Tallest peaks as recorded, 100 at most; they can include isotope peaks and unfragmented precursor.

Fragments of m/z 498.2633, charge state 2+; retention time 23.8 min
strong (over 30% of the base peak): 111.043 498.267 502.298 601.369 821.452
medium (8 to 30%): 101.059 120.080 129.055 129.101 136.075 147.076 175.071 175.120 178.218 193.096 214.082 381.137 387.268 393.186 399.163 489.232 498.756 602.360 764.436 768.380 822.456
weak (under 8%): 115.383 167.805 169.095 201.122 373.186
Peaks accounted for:
  136.075 imm Y
  147.076 a2+
  175.071 b2+
  175.120 y1+
  214.082 b3-H2O+
  387.268 y3+
  502.298 y4+
  601.369 y5+
  764.436 y6+
  821.452 y7+
  822.456 y7+ isotope
Call: SSGYVDIVR
Confidence in the match: 99%
Chemical formula: C43H70N12O15
Precursor neutral mass: 994.512 Da
Residues whose order the peaks leave open: I7-V8

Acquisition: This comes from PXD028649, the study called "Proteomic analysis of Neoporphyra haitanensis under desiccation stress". Sample origin: Pyropia haitanensis. The study asks how the intertidal red alga Neoporphyra haitanensis responds at the protein level to desiccation and rehydration cycling. Thalli were air-dried to set relative water contents and then rehydrated. These runs compare fully hydrated thalli with thalli dried to 5% relative water content, using label-free proteomics. Digested with trypsin. The mass spectrometer used was Orbitrap Fusion Lumos, with HCD as the fragmentation method.